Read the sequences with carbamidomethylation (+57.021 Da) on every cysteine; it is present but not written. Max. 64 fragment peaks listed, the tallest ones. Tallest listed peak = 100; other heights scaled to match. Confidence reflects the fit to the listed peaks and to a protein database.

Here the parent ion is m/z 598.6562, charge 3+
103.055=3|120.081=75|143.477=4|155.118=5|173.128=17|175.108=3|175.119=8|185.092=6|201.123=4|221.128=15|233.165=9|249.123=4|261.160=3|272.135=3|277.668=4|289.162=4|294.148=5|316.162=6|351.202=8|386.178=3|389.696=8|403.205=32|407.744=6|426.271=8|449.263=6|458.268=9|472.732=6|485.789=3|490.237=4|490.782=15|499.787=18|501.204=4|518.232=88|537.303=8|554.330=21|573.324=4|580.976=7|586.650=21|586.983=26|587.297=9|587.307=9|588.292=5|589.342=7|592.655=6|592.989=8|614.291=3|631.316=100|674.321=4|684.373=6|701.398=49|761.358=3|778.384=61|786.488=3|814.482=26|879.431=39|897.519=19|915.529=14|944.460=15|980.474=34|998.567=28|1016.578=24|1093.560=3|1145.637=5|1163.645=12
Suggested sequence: (+26.02)-KSAIQFLTTFLDNNR
Confidence: 0.80
Lower-ranked matches: something unlisted, probability 0.20
Measured neutral mass: 1792.947 Da
Annotation:
120.081,imm F
155.118,b1
175.119,y1
221.128,internal TF-CO
233.165,internal FL-CO
249.123,internal TF
261.160,internal FL
272.135,y2-NH3
277.668,b5^2+
289.162,y2
316.162,y5^2+
351.202,b6^2+
386.178,y3-NH3
389.696,y6^2+
403.205,y3
407.744,b7^2+
426.271,b4
449.263,b8-H2O^2+
458.268,b8^2+
499.787,b9-H2O^2+
501.204,y4-NH3
518.232,y4
537.303,b5-NH3
554.330,b5
573.324,b10-H2O^2+
592.655,precursor-H2O^3+
592.989,precursor-H2O^3+ iso1
614.291,y5-NH3
631.316,y5
684.373,b6-NH3
701.398,b6
761.358,y6-NH3
778.384,y6
786.488,a7
814.482,b7
879.431,y7
897.519,b8-H2O
915.529,b8
980.474,y8
998.567,b9-H2O
1016.578,b9
1093.560,y9
1145.637,b10-H2O
1163.645,b10

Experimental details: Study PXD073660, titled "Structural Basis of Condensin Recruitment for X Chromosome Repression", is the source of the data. Sampled organism(s): Caenorhabditis elegans. The sample: treatment: BS3 cross-linking; dose: 0.5 mM BS3; extract: in-gel trypsin digest of cross-linked bands. The proteins were cleaved with trypsin. The instrument was Orbitrap Ascend.